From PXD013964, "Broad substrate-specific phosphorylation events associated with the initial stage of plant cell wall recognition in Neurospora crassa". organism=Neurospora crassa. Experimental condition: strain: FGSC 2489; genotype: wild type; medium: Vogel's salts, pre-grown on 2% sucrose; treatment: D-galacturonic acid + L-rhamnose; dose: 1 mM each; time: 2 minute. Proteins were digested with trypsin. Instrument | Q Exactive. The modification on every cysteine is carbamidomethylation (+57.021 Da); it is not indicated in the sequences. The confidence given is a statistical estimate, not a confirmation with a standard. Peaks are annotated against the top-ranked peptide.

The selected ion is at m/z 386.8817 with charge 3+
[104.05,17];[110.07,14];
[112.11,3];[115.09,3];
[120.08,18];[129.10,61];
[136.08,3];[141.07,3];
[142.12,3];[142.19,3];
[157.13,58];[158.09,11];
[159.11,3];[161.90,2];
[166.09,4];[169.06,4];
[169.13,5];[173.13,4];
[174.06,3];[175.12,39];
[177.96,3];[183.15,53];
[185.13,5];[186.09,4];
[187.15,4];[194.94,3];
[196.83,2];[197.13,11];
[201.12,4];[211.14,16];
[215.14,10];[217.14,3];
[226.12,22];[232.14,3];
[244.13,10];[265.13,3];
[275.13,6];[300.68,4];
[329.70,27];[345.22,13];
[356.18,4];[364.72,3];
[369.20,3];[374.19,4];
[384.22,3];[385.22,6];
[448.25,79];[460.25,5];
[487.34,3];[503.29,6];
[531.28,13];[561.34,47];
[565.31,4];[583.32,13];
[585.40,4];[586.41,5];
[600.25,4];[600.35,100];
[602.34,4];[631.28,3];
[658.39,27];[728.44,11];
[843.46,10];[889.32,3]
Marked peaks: nothing assigned
Peptide candidates: none found
Measured neutral mass: 1157.623 Da